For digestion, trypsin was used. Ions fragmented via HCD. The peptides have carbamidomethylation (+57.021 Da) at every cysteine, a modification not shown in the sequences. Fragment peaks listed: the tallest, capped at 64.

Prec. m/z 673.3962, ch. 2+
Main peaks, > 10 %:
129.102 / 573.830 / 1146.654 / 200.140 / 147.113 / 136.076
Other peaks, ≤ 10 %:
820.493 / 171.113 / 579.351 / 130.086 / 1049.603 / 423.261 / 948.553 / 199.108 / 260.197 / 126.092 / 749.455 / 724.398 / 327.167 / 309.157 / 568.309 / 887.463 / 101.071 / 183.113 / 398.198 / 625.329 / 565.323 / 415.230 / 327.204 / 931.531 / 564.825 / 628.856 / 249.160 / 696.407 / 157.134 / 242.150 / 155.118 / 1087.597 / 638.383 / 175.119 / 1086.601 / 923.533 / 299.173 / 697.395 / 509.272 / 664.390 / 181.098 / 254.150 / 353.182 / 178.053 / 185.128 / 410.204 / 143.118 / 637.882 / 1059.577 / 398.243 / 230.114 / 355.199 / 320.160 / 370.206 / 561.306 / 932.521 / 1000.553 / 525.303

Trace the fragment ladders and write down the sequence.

Precursor m/z 673.3962 at 2+ works out to 1344.778 Da neutral mass.

y ions in order from the C-terminus, measured from water plus a proton (19.018):
y1 147.113: +128.095 = K
y2 260.197: +113.084 = L/I
y3 423.261: +163.064 = Y
y 579.351: +156.090 = maybe R, or G + V; order not shown
y 749.455: +170.104 = maybe A + V, or G + L/I; order not shown
y 820.493: +71.038 = A
y 948.553: +128.060 = Q
y 1049.603: +101.050 = T
y 1146.654: +97.051 = P
Subtract the last y ion from the whole peptide (MH+): 199.13 = maybe A + K; order not shown

Start at 1.007 (a proton) and follow the b series from the N-terminus:
b2 200.140: +199.133 = maybe A + K; order not shown
b4 398.243: +198.103 = maybe P + T; order not shown
b 923.533: +525.290 = an open gap
b 1086.601: +163.068 = Y
How far from the last b ion to MH+ minus water? 241.17 = maybe K + L/I; order not shown

That gives [199.133]PTQA[170.104][156.090]YLK; these steps do not settle the rest. L is written for L/I.

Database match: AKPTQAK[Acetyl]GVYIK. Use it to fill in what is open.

- AK: calculated 199.132, observed 199.133
- K[Acetyl]: calculated 170.106, observed 170.104
- GV: calculated 156.090, observed 156.090
Peptide mass: 1344.777 Da (calculated).

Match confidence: good
Peak annotations: imm Q 101.071, imm K(ac)-NH3 126.092, y1-H2O+ 129.102, y1-NH3+ 130.086, imm Y 136.076, imm K(ac) 143.118, y1+ 147.113, int. PT-CO 171.113, int. PT-H2O 181.098, b2-NH3+ 183.113, int. PT 199.108, b2+ 200.140, int. TQ 230.114, int. AK[Acetyl] 242.150, y2+ 260.197, b6++ 299.173, int. PTQ-H2O 309.157, int. GVY 320.160, int. PTQ 327.167, int. KPT 327.204, b4+ 398.243, y3+ 423.261, b5-NH3+ 509.272, y9++ 525.303, y10-H2O++ 564.825, y10-H2O++ isotope 565.323, int. PTQAK[Acetyl] 568.309, y10++ 573.830, y5+ 579.351, int. PTQAK[Acetyl]G 625.329, y11++ 637.882, y11++ isotope 638.383, parent-H2O++ 664.390, y6+ 749.455, y7+ 820.493, b9+ 923.533, y8-NH3+ 931.531, y8+ 948.553, y9+ 1049.603, b10+ 1086.601, b10+ isotope 1087.597, y10+ 1146.654